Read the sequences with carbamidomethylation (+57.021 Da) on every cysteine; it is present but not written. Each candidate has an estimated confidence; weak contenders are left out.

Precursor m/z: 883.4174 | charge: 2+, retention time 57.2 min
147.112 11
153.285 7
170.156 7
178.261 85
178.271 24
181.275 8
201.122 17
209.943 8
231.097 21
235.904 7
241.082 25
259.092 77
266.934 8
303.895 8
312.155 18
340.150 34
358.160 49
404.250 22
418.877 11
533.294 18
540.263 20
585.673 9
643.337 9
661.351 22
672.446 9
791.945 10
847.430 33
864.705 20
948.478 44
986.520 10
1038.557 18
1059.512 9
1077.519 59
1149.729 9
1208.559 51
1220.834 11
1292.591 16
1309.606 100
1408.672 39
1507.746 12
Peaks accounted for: 147.112 (y1), 404.250 (y4), 533.294 (y5), 661.351 (y6), 847.430 (y7), 948.478 (y8), 1077.519 (y9), 1208.559 (y10), 1309.606 (y11), 1408.672 (y12), 1507.746 (y13), 259.092 (b2), 358.160 (b3), 643.337 (y6-H2O), 1059.512 (y9-H2O), 1292.591 (y11-NH3), 241.082 (b2-H2O), 340.150 (b3-H2O), 540.263 (b5-H2O), 231.097 (a2), 201.122 (internal-VT)
Sequences that fit:
- EEVVTMETWQEGSLK (prob. 0.99)
Modifications: none; Elemental formula: C76H120N18O28S; Calculated mass: 1764.8240 Da; Precursor error: -2.1 ppm; Backbone bonds with an ion: 11 of 14

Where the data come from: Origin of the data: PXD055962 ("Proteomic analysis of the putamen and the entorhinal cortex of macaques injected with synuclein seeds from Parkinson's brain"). Experimental condition: organism: Papio (baboon). Digest: trypsin. Measured on Orbitrap Fusion Lumos (HCD).